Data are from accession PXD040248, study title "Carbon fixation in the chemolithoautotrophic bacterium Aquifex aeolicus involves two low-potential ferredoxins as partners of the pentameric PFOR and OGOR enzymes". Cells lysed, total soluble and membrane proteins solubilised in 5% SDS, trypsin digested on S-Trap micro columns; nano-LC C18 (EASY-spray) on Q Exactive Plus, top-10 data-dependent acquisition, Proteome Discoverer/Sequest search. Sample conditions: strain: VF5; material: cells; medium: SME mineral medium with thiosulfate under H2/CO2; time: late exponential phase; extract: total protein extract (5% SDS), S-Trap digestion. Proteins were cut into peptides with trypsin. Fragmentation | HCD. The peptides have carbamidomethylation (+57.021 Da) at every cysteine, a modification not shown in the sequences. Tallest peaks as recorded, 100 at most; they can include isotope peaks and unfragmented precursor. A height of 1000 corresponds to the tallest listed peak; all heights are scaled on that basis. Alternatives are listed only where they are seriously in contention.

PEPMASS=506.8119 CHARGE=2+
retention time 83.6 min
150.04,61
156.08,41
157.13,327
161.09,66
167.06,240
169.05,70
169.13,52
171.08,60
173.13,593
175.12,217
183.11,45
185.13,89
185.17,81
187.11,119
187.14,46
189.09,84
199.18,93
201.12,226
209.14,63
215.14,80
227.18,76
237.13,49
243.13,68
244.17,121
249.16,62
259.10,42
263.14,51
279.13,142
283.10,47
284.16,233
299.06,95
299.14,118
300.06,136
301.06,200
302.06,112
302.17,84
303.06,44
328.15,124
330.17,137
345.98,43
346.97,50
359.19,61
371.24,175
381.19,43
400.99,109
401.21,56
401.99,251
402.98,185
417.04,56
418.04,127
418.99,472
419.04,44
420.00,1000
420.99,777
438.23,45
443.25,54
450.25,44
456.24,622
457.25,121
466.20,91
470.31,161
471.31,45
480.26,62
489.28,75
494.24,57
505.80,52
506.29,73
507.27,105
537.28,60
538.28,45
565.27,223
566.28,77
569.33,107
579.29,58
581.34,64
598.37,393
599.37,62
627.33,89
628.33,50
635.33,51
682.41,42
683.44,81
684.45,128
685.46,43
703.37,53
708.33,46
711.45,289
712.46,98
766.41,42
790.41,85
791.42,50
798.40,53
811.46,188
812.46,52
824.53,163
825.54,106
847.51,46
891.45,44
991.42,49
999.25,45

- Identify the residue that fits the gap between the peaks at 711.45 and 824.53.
  Gap: 113.08 | Match: leucine or isoleucine (L/I) | Residue mass: 113.08

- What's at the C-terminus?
  R, arginine.

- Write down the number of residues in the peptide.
  The peptide is 9 residues long.

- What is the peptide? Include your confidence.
  STLLQVPVR (99%)

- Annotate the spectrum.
  a2 161.09, b2-H2O 171.08, y1 175.12, b2 189.09, b3-H2O 284.16, b3 302.17, y3 371.24, y4 470.31, y5-NH3 581.34, y5 598.37, y5 isotope 599.37, y6 711.45, y6 isotope 712.46, y7 824.53, y7 isotope 825.54

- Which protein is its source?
  RNA 3'-terminal phosphate cyclase (rtcA, O66884), residues 26 to 34.

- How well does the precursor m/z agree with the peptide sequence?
  The mass error is +1.5 ppm, as the calculated m/z is 506.8111.